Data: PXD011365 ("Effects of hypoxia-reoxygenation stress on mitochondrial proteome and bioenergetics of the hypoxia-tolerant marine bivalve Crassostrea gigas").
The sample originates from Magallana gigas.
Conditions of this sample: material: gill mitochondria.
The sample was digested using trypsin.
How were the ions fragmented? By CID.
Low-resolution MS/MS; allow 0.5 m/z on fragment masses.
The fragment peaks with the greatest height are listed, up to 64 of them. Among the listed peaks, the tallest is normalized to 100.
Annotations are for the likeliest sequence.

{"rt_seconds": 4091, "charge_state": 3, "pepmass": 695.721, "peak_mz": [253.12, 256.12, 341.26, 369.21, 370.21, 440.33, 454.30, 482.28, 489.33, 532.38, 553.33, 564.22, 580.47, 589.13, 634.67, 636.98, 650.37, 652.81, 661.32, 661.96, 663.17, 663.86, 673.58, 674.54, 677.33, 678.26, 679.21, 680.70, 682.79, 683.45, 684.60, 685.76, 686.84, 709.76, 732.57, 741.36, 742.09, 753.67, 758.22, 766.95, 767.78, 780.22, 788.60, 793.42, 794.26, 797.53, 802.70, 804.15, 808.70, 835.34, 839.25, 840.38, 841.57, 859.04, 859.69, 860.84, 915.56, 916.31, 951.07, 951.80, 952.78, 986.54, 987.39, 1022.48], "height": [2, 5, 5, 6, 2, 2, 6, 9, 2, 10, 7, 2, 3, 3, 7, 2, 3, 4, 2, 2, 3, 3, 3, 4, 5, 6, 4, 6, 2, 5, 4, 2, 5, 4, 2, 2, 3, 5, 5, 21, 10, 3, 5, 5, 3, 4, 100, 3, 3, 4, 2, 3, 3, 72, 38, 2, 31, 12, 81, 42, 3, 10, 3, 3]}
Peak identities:
489.33: y4+
532.38: y9++
766.95: y13++
802.70: y14++
859.04: y15++
915.56: y16++
951.07: y17++
986.54: y18++
256.12: b3+
369.21: b4+
482.28: b5+
553.33: b6+
1022.48: b10+
650.37: b7-NH3+
370.21: b4+ isotope
Peptide: LAALLANELLSEDKDITQK
Probability correct: 0.99
PTMs: none; Calculated mass: 2084.1365 Da; Backbone bonds with an ion: 8 of 18; Species: Magallana gigas; Neutral mass: 2084.141 Da